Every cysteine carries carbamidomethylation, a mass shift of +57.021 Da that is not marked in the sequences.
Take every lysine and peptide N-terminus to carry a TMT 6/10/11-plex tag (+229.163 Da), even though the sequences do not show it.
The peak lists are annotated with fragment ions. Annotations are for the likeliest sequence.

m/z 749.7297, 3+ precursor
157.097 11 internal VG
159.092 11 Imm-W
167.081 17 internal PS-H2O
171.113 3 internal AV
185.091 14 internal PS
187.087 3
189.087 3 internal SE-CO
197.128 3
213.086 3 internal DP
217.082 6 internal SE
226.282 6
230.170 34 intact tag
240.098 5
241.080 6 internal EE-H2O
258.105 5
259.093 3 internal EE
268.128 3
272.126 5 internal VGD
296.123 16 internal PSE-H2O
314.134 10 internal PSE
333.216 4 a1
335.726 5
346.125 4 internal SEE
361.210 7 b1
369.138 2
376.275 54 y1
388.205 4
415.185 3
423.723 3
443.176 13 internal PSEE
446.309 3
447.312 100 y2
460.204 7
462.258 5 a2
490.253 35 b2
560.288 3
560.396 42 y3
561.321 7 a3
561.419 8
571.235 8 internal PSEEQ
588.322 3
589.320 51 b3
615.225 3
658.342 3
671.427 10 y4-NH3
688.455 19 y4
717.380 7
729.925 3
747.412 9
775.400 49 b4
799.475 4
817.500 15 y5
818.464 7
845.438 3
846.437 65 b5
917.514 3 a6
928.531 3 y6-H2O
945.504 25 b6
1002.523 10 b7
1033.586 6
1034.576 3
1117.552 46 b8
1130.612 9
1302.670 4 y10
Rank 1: MEVWAVGDPSEEQLAK - 99%
Molecular formula: C94[13C]8H161N21[15N]2O31S; Calculated mass: 2246.1659 Da; Precursor mass error: +0.6 ppm; Share of listed intensity explained: 86%; Backbone bonds with an ion: 13 of 15; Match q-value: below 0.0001; From protein: MTOR-associated protein MEAK7 (MEAK7, Q6P9B6); Organism: Homo sapiens; Precursor neutral mass: 2246.167 Da; Order taken from the database: P9-E11

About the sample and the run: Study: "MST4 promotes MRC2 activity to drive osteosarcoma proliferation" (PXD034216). Material from Homo sapiens was analysed. Sample details: strain: SaOS-2; material: osteosarcoma cells; tmt mix: MST4 overexpression and empty vector control, three replicates each. Digest: trypsin. Mass spectrometer Orbitrap Fusion, fragmentation HCD.